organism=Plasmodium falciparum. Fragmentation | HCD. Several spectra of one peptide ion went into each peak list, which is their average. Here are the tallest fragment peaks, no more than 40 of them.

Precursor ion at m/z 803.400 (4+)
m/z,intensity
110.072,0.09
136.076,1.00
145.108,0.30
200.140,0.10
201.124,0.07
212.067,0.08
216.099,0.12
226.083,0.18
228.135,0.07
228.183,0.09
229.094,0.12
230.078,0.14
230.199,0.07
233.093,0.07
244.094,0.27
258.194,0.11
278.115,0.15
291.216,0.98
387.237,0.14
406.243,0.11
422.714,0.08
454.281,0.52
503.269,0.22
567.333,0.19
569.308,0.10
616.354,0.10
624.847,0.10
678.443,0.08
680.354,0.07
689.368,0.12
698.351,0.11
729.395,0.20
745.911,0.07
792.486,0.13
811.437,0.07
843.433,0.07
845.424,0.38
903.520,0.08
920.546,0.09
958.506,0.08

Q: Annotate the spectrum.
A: 291.216 y1+, 406.243 y2+, 678.443 y3+, 792.486 y4+, 920.546 y5+, 567.333 y7++, 624.847 y8++, 689.368 y9++, 745.911 y10++, 258.194 b1+, 387.237 b2+, 729.395 b5+, 903.520 y5-NH3+, 230.199 a1+, 200.140 internal IN-CO, 216.099 internal NE-CO, 226.083 internal NE-H2O, 228.135 internal IN, 229.094 internal NN, 230.078 internal ND, 244.094 internal NE, 278.115 internal YN, 136.076 immonium Y, 145.108 whole tag

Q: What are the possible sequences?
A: [+144.1021]-IEDINDIYNEENNLEDNVQNK[+144.1021]DK[+144.1021] (0.99)